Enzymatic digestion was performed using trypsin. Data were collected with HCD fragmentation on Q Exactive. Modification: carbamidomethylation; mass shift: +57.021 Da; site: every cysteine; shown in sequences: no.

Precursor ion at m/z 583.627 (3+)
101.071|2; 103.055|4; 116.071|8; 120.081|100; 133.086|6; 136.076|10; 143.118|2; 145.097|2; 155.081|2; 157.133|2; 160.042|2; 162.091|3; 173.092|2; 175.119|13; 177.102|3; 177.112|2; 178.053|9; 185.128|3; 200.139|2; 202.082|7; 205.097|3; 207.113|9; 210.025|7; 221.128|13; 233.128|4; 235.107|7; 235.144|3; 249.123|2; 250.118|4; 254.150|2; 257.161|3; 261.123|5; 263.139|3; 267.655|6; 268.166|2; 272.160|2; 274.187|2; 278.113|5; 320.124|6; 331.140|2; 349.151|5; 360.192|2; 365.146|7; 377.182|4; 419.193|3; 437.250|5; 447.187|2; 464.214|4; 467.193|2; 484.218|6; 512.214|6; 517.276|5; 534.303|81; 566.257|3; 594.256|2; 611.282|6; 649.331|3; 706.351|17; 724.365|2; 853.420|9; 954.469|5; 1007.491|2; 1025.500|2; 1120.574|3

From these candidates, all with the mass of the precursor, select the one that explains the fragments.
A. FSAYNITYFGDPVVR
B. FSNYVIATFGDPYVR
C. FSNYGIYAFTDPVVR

B fits best. Per candidate, the matched b and y ions number 3 for A, 15 for B and 5 for C.

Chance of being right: 99%
Ion assignments:
* 175.119 = y1
* 274.187 = y2
* 437.250 = y3
* 534.303 = y4
* 267.655 = y4^2+
* 649.331 = y5
* 706.351 = y6
* 853.420 = y7
* 954.469 = y8
* 1025.500 = y9
* 235.107 = b2
* 349.151 = b3
* 512.214 = b4
* 611.282 = b5
* 724.365 = b6
* 257.161 = y2-NH3
* 517.276 = y4-NH3
* 1007.491 = y9-H2O
* 1120.574 = y10-H2O
* 331.140 = b3-H2O
* 594.256 = b5-NH3
* 207.113 = a2
* 484.218 = a4
* 145.097 = internal-AT-CO
* 155.081 = internal-AT-H2O
* 157.133 = internal-IA-CO
* 173.092 = internal-AT
* 177.102 = internal-FG-CO
* 185.128 = internal-IA
* 202.082 = internal-SN
* 205.097 = internal-FG
* 221.128 = internal-TF-CO
* 233.128 = internal-PY-CO
* 235.144 = internal-YV-CO
* 249.123 = internal-TF
* 250.118 = internal-NY-CO
* 261.123 = internal-PY
* 263.139 = internal-YV
* 278.113 = internal-NY
* 320.124 = internal-FGD
* 360.192 = internal-PYV
* 365.146 = internal-SNY
* 377.182 = internal-NYV
* 464.214 = internal-SNYV
* 120.081 = F immonium
* 136.076 = Y immonium